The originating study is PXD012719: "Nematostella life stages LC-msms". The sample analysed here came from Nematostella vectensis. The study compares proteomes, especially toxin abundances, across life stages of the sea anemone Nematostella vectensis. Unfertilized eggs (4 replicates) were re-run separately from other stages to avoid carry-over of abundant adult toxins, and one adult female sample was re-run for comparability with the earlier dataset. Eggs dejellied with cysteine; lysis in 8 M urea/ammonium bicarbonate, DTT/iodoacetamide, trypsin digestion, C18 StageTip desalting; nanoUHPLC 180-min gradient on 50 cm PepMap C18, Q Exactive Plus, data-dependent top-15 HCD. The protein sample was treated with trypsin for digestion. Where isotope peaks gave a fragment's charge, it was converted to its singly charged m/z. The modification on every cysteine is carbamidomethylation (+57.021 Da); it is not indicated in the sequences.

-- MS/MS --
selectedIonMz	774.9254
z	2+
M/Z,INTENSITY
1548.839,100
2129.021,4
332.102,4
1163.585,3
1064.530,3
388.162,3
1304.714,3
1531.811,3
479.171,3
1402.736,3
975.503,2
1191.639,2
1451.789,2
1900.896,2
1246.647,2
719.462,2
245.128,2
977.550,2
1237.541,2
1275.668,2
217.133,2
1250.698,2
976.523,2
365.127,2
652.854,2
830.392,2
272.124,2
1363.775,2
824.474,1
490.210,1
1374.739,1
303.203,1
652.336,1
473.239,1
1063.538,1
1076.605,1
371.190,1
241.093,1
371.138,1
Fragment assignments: 1548.839: p, 1304.714: y11, 1402.736: b12, 1191.639: y10, 1451.789: y12, 1246.647: b10, 719.462: y6, 245.128: b2, 217.133: a2, 830.392: b7, 1374.739: a12, 303.203: y3, 652.336: b11(2+), 473.239: b4, 1076.605: y9
Assignment: PFLDELDRLFGVK
Estimated probability: 90%
Formula: C73H113N17O20
Precursor error: +0.9 ppm
Matched intensity: 71%
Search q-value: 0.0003
Source protein: J domain-containing protein (NEMVEDRAFT_v1g184512, A7S1H0)
Position in protein: 2-14
Species: Nematostella vectensis
Measured neutral mass: 1547.836 Da